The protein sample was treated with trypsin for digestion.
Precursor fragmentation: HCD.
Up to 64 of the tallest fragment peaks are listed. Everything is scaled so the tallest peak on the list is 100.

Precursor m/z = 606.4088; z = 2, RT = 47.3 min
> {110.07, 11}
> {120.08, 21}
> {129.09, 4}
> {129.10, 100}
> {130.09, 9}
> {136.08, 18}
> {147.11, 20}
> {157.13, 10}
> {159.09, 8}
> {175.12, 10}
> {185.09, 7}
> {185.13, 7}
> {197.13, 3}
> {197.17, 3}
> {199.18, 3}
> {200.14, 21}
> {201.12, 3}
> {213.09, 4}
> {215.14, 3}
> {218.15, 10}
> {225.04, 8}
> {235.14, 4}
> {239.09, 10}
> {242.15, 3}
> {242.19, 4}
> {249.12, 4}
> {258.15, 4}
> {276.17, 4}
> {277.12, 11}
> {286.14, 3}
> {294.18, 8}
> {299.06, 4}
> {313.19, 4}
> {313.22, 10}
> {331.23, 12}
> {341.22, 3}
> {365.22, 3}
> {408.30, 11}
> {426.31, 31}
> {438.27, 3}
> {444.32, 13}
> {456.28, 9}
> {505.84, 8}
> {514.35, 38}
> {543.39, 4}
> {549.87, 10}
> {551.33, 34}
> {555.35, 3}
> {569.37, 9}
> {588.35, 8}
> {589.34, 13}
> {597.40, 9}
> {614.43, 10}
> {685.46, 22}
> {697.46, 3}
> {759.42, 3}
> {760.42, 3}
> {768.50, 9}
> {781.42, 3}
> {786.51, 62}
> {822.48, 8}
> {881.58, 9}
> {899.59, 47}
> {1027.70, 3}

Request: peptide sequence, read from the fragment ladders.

Precursor neutral mass is 1210.803 Da (m/z 606.4088, charge state 2+).

y series, C-terminal end first, starting from the mass of water plus a proton (19.018):
y1 147.11: +128.09 = K
y2 218.15: +71.04 = A
y3 331.23: +113.08 = L/I
y4 444.32: +113.09 = L/I
y5 543.39: +99.07 = V
y6 614.43: +71.04 = A
y7 685.46: +71.03 = A
y8 786.51: +101.05 = T
y9 899.59: +113.08 = L/I
What is left from the last y ion to MH+: 312.22 = a gap consistent with R + R

b-ion series, N-terminus onward, starting at 1.007 (a proton):
b2 185.13: +184.12 = tentatively A + L/I, order unknown
b3 313.22: +128.09 = K
b4 426.31: +113.09 = L/I
b? 768.50: +342.19 = tentatively R + W, order unknown
b? 881.58: +113.08 = L/I
MH+ - H2O - last b ion: 312.22 = a gap consistent with R + R

So far the sequence reads {184.12}KLTAAVLLAK, with masses in place of the unread parts. Read L as L or I.

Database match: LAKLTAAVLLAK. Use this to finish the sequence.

184.12 Da is LA, whose residues add up to 184.121.
The whole peptide comes to 1210.801 Da, against 1210.803 measured.

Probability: 99%
Annotation:
129.10	y1-H2O
130.09	y1-NH3
147.11	y1
157.13	a2
185.13	b2
197.13	internal LT-H2O
200.14	y2-H2O
201.12	y2-NH3
215.14	internal LT
218.15	y2
242.15	internal AAV
242.19	internal KL
313.22	b3
331.23	y3
408.30	b4-H2O
426.31	b4
444.32	y4
505.84	y10-NH3^2
514.35	y10^2
543.39	y5
549.87	y11^2
597.40	parent-H2O^2
614.43	y6
685.46	y7
768.50	b8
786.51	y8
881.58	b9
899.59	y9